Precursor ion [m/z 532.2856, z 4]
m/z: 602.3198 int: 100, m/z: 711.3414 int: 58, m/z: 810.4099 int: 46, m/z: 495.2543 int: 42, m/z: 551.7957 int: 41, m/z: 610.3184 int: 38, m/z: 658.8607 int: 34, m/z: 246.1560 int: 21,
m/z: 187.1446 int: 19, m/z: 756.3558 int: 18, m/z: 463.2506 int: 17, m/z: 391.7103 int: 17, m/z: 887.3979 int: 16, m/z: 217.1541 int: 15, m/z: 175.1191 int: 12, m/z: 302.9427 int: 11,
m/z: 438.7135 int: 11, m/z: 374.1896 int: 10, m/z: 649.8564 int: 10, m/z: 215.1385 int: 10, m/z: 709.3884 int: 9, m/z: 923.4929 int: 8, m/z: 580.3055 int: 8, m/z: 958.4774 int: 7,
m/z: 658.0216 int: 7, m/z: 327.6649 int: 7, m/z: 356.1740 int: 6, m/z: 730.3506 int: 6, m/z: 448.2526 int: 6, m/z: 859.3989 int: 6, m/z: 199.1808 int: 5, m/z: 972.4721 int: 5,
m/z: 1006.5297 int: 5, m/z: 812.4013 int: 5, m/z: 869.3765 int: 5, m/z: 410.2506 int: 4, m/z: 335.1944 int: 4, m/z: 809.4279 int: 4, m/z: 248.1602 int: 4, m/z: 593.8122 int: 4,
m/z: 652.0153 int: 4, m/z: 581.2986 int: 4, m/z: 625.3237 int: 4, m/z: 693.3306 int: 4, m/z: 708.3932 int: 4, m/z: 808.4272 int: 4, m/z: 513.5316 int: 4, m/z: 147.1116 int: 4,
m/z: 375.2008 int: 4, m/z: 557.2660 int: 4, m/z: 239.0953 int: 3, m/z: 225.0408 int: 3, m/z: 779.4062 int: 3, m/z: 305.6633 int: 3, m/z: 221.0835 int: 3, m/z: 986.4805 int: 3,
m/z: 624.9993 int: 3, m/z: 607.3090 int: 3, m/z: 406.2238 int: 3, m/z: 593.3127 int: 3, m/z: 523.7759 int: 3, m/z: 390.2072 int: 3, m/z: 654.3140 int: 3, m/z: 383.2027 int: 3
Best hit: GPVREGDVLTLLESEREAR
Confidence in the match: 0.99
PTMs: none | Formula: C89H152N28O32 | Theoretical neutral mass: 2125.1127 Da | Precursor mass error: +0.3 ppm | Matched intensity: 64% | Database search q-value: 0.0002 | Protein's organism: Homo sapiens | Observed mass: 2125.113 Da | Order not shown by the fragments: G1-P2, E5-D7, S14-R16
Fragment ions: 175.12 y1, 187.14 int. LT-CO, 215.14 int. LT, 246.16 y2, 356.17 b7²⁺, 374.19 y6²⁺, 375.20 y3, 410.25 b4, 438.71 y7²⁺, 495.25 y8²⁺, 551.80 y9²⁺, 593.31 y10-H2O²⁺, 593.81 y10-NH3²⁺, 602.32 y10²⁺, 625.00 y16³⁺, 649.86 y11-H2O²⁺, 658.02 y17³⁺, 658.86 y11²⁺, 693.33 b7-H2O, 708.39 y12²⁺, 711.34 b7, 730.35 y6-NH3, 810.41 b8, 923.49 b9, 972.47 y8-NH3, 1006.53 b10-H2O
Another precursor seems to contribute: KTYTFDMVFGASTK (3+, m/z 532.60): 147.11 y1, 248.16 y2, 335.19 y3, 463.25 y5, 610.32 y6, 709.39 y7, 756.36 b6, 887.40 b7

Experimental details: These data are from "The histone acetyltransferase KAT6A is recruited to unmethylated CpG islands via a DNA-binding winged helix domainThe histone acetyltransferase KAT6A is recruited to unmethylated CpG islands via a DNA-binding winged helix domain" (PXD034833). The sample analysed here came from Homo sapiens. Recorded for this sample: strain: HEK293; material: cells; extract: FLAG immunoprecipitation. Enzyme used for proteolysis: trypsin. Mass spectrometer Q Exactive HF, fragmentation HCD.